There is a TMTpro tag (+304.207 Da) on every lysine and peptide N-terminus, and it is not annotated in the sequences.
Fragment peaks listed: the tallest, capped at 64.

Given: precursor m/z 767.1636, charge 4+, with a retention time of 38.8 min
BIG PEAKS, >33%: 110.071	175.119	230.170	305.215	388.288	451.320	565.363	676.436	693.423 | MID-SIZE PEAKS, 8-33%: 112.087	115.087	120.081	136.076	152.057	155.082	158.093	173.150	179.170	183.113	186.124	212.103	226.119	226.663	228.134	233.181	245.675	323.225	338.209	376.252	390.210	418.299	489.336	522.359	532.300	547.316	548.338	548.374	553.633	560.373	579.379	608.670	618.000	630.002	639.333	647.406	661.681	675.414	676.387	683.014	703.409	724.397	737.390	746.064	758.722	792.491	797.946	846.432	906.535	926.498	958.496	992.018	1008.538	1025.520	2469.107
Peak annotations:
451.320	y1
565.363	y2
305.215	whole tag
693.423	y3
639.333	b11 3+
553.633	b9 3+
906.535	y5
683.014	b12 3+
958.496	b11 2+
758.722	b14 3+
792.491	y4
675.414	y3-H2O
548.338	y2-NH3
112.087	imm. R-NH3
Best candidate: GRM(+15.99)SMKEVDEQMLNVQNK - 45%; else GRMSM(+15.99)KEVDEQMLNVQNK - 45%
Observed mass: 3064.625 Da

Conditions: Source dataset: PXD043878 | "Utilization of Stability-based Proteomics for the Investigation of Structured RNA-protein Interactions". In terms of species, the sample is from Homo sapiens. Sample details: strain: LNCaP; material: nuclear lysate. The sample was digested using trypsin. Spectra from Orbitrap Exploris 480, fragmentation method HCD.